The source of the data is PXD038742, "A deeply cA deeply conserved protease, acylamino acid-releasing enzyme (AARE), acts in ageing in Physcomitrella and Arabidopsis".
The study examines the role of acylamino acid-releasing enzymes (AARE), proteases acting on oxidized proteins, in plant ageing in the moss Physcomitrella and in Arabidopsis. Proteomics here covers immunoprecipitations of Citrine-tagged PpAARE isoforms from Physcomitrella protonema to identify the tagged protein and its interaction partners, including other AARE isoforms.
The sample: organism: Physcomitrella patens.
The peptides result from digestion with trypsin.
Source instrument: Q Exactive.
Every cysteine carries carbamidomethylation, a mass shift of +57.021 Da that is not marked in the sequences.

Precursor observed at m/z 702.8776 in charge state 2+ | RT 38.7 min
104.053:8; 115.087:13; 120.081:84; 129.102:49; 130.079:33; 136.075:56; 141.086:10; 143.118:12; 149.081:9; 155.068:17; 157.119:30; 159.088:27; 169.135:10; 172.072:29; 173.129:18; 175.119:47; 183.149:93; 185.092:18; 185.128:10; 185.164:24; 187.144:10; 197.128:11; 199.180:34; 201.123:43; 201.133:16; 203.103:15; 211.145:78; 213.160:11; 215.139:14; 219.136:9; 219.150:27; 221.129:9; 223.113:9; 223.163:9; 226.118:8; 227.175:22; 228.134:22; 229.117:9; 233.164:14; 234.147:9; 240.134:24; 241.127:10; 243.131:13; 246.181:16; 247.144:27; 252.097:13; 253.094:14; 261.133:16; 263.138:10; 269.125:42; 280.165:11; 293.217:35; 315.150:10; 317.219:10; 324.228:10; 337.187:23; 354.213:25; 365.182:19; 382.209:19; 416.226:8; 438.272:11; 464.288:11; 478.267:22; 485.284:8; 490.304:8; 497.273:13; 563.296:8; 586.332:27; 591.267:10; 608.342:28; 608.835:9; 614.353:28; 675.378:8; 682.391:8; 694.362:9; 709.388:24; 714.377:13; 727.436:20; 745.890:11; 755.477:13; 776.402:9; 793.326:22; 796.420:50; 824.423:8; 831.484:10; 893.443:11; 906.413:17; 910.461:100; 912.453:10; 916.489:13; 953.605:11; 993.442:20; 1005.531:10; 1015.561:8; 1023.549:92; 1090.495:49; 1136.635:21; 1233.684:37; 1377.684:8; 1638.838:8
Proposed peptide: GNPLLNSTGSFAVK
Confidence in the match: 99%
Mods: none
Elemental formula: C62H101N17O20
Calculated monoisotopic mass: 1403.7409 Da
Share of listed intensity explained: 36%
Bond coverage: 10 of 13
Protein match: Cwf15/Cwc15 cell cycle control protein (LOC112282194, A0A2K1KJS5)
Residues: 173-186
Measured neutral mass: 1403.741 Da
Order not shown by the fragments: G1-N2, G9-S10, V13-K14
Identified fragments: 246.181 y2, 317.219 y3, 464.288 y4, 608.342 y6, 709.388 y7, 796.420 y8, 910.461 y9, 1023.549 y10, 1136.635 y11, 1233.684 y12, 172.072 b2, 269.125 b3, 382.209 b4, 129.102 y1-H2O, 893.443 y9-NH3, 1005.531 y10-H2O, 608.835 y12-NH3 2+, 252.097 b3-NH3, 365.182 b4-NH3, 478.267 b5-NH3, 241.127 a3, 354.213 a4, 694.362 parent-NH3 2+, 324.228 internal PLL, 438.272 internal NPLL, 120.081 imm. F